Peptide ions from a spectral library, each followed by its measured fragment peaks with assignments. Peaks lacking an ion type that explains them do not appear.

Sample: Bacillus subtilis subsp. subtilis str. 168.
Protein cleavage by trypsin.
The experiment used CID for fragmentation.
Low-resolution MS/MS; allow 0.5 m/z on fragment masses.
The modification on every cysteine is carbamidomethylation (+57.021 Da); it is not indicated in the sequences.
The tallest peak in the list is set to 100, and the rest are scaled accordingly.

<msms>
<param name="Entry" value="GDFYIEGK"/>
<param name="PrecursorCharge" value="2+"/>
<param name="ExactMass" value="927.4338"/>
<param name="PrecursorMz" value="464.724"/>
<Mz>455.51 446.29 609.31 756.38 378.65 447.24 333.17 320.13 596.34 436.55 172.97 725.34 578.28 757.42 204.16 707.34 147.11 302.19</Mz>
<h>100.0 60.3 43.1 33.8 33.3 24.2 16.1 11.4 8.5 8.3 8.0 6.7 6.4 5.8 5.1 3.4 3.0 2.9</h>
<annotation>"p-H2O 2+" "y4" "y5" "y6" "y6 2+" "y4 isotope" "y3" "b3" "b5" "y7 2+" "b2" "b6" "b5-H2O" "y6 isotope" "y2" "b6-H2O" "y1" "b3-H2O"</annotation>
</msms>
Chance of being right: 0.99

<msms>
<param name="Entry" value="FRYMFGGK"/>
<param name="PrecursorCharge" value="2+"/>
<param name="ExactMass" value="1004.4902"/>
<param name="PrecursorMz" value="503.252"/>
<Mz>494.05 859.43 745.45 802.43 598.20 702.35 860.51 803.44 408.21 261.11 703.50 287.14 717.41 304.23 746.44 244.13 599.32 147.07 467.31 570.32 204.15 243.16 409.30</Mz>
<h>100.0 66.0 42.4 33.1 32.4 28.9 27.5 19.4 18.3 17.1 15.3 14.6 10.4 9.5 9.4 9.0 8.4 8.4 8.0 6.9 6.8 5.6 5.4</h>
<annotation>"p-H2O 2+" "b7" "b5" "b6" "b4" "y6" "b7 isotope" "b6 isotope" "y4" "y3" "y6 isotope" "b2-NH3" "a5" "b2" "b5 isotope" "y3-NH3" "b4 isotope" "y1" "b3" "a4" "y2" "y3-H2O" "y4 isotope"</annotation>
</msms>
Chance of being right: 0.99

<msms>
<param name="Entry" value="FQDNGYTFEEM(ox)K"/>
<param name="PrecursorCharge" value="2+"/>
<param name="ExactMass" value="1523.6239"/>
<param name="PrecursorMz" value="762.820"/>
<Mz>699.36 754.25 800.40 1249.48 1250.58 552.40 1020.57 276.14 405.22 801.43 700.26 1134.67 963.58 1021.43 423.23 973.44 1232.55 391.18 545.31 708.32 809.48 259.10 553.40 1102.43 1233.70 535.33 826.58 1378.56 725.36</Mz>
<h>100.0 92.7 81.1 77.5 57.8 45.8 42.4 34.0 29.7 29.4 29.3 26.5 22.8 21.0 20.4 18.0 17.7 17.4 15.8 15.3 14.5 14.3 14.0 12.4 10.9 9.9 9.8 9.6 9.4</h>
<annotation>"y5" "p-H2O 2+" "y6" "y10" "y10 isotope" "y4" "y8" "b2" "y3-H2O" "y6 isotope" "y5 isotope" "y9" "y7" "y8 isotope" "y3" "b8" "y10-NH3" "b3" "b5-NH3" "b6-NH3" "b7-NH3" "b2-NH3" "y4 isotope" "b9" "y10-NH3 isotope" "y4-NH3" "b7" "b11" "b6"</annotation>
</msms>
Chance of being right: 0.99